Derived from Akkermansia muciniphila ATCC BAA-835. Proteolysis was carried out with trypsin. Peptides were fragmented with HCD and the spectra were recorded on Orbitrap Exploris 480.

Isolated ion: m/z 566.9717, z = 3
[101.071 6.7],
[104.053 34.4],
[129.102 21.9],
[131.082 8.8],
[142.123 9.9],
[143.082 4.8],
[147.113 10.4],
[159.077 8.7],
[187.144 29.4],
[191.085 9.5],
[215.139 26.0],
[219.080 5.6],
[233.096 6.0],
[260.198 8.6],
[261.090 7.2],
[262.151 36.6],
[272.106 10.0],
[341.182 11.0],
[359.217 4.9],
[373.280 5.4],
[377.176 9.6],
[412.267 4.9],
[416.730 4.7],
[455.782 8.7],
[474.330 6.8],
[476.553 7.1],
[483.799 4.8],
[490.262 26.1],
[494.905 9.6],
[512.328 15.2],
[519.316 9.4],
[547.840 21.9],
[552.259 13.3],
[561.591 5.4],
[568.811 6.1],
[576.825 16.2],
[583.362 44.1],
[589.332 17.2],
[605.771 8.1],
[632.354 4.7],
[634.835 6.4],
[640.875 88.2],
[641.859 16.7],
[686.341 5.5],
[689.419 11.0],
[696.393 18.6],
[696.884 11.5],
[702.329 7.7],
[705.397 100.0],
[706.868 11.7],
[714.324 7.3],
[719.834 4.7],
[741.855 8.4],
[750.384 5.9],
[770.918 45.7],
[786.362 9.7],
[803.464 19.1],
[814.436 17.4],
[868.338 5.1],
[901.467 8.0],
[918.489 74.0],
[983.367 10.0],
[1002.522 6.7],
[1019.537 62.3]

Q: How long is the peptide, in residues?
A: The peptide is 16 residues long.

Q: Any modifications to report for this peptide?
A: No reportable modification.

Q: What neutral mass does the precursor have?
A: The calculation (m/z − 1.00728) × 3 returns 1697.893 Da.

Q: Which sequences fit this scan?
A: ASMEDAALSAPRPVRK - 99%

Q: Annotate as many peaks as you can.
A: Imm-M (104.053), y1-H2O (129.102), a2 (131.082), internal AA (143.082), y1 (147.113), b2 (159.077), internal SM-CO (191.085), internal SM (219.080), internal ME-CO (233.096), internal ME (261.090), b3-H2O (272.106), y7²⁺ (412.267), y8²⁺ (455.782), y9²⁺ (512.328), y10²⁺ (547.840), y11²⁺ (583.362), y12²⁺ (640.875), y13-H2O²⁺ (696.393), y13-NH3²⁺ (696.884), y13²⁺ (705.397), y14²⁺ (770.918), y15²⁺ (814.436)

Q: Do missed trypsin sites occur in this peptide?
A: 1 (after R15).